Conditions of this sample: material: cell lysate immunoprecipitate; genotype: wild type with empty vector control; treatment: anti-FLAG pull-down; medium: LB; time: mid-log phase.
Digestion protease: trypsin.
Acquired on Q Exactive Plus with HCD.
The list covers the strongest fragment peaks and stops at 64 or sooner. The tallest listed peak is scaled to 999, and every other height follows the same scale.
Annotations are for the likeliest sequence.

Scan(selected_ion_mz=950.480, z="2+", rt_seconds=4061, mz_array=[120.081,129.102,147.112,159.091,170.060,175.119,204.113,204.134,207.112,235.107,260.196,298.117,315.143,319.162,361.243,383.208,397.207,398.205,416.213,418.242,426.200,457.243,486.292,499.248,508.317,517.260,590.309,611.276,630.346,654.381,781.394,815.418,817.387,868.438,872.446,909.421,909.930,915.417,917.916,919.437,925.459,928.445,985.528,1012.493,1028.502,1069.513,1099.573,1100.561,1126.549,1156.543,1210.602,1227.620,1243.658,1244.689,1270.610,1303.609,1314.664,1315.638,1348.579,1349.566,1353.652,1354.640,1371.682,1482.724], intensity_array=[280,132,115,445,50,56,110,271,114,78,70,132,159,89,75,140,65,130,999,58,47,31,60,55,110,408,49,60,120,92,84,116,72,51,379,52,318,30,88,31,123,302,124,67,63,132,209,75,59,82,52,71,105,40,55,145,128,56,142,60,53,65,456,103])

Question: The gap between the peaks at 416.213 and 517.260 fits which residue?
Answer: The residue mass of threonine (T) is 101.048, which matches the gap of 101.047.

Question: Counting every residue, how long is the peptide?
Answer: 18 residues in total.

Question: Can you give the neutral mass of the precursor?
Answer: The value is 1898.945 Da, the product of (m/z − 1.00728) and 2.

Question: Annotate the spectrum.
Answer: 147.112 (y1 +K) | 204.134 (y2 +G) | 319.162 (y3 +D) | 416.213 (y4 +P) | 517.260 (y5 +T) | 630.346 (y6 +I) | 815.418 (y8 +GQ) | 872.446 (y9 +G) | 985.528 (y10 +L) | 1099.573 (y11 +N) | 1227.620 (y12 +Q) | 1314.664 (y13 +S) | 1371.682 (y14 +G) | 1028.502 (b9) | 1270.610 (b12 +GGQ) | 129.102 (y1-H2O) | 398.205 (y4-H2O) | 499.248 (y5-H2O) | 1210.602 (y12-NH3) | 1354.640 (y14-NH3) | 1482.724 (y15-NH3) | 383.208 (b3-H2O) | 315.143 (internal WQ) | 159.091 (imm. W)

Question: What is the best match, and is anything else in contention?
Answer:
1. LTWQGSQNLGGQITPDGK (firm)

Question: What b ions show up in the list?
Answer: b9 and b12.